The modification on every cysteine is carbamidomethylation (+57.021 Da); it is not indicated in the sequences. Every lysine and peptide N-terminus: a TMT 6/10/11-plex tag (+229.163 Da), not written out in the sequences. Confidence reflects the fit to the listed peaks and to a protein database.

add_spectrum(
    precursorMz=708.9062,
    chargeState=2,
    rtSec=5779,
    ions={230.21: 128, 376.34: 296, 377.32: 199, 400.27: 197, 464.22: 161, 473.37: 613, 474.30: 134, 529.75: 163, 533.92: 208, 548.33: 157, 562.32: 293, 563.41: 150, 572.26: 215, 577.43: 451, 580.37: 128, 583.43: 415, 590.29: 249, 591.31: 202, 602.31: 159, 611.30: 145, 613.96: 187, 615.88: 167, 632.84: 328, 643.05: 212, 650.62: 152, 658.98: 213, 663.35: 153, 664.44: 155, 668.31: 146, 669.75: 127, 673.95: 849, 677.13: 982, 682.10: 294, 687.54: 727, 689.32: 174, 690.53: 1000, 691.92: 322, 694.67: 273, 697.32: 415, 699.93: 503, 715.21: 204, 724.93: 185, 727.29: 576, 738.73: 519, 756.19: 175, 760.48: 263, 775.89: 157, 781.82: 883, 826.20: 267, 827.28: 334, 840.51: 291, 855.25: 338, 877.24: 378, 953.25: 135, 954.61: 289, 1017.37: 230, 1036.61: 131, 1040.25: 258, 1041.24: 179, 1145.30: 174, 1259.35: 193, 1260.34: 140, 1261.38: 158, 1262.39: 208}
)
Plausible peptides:
#1 FSLLPTEQPR	0.99
PTMs: only the fixed ones
Molecular formula: C62[13C]4H106N15[15N]O18
Mass error: +0.2 ppm
Intensity explained: 17%
Bonds covered: 4 of 9
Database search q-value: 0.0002
Measured neutral mass: 1415.798 Da
Peak assignments:
400.27  y(3)+
727.29  y(6)+
840.51  y(7)+
464.22  b(2)+
577.43  b(3)+
690.53  b(4)+
699.93  prec-H2O++

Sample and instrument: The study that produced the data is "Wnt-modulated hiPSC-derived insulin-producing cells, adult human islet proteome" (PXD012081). Derived from Homo sapiens. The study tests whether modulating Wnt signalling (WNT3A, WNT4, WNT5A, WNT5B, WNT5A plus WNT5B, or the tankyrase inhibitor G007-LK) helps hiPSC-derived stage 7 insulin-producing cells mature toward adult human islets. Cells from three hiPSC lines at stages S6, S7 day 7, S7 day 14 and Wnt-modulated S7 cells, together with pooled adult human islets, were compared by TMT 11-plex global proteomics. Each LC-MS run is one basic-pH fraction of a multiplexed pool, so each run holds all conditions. Sample details: run type: fraction series; material: hiPSC-derived pancreatic endocrine cells and adult pancreatic islets (mixed in TMT pool); extract: basic pH reversed-phase peptide fraction. The digest was prepared with trypsin. Run on Orbitrap Fusion, fragmented with CID. The fragment scans are low resolution (about ±0.5 m/z).